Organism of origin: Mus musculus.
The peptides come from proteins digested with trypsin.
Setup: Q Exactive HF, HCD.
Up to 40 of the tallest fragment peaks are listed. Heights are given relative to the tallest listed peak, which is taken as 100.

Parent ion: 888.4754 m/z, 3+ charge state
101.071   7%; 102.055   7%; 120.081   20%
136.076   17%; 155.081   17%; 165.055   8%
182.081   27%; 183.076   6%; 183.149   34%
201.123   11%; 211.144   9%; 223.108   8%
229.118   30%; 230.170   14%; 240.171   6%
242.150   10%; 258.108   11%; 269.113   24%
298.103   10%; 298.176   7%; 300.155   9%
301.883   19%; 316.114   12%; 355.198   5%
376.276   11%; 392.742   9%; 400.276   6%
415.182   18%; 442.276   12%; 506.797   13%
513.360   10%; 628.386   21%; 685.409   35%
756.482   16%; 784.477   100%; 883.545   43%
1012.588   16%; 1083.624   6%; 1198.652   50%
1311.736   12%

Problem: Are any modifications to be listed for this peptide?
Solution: Yes. To be listed: a TMT 6/10/11-plex tag on the N-terminus.

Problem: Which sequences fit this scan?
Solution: (+229.16)-GLIDGVVEADLVEALQEFGPISY
Estimated confidence: 0.99

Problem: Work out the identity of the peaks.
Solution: y1 (182.08), y2 (269.11), b2 (400.28), b3 (513.36), b4 (628.39), b5 (685.41), b6 (784.48), b7 (883.55), b8 (1012.59), b9 (1083.62), b10 (1198.65), b11 (1311.74), a6 (756.48), int. GP (155.08), int. PI-CO (183.15), int. IS (201.12), int. PI (211.14), int. ID (229.12), int. LQ (242.15), int. QE (258.11), int. EAD-H2O (298.10), int. PIS (298.18), int. VEA (300.16), int. EAD (316.11), int. GPIS (355.20), int. VEAD (415.18), Q immonium (101.07), E immonium (102.06), F immonium (120.08), Y immonium (136.08), cleaved tag (230.17)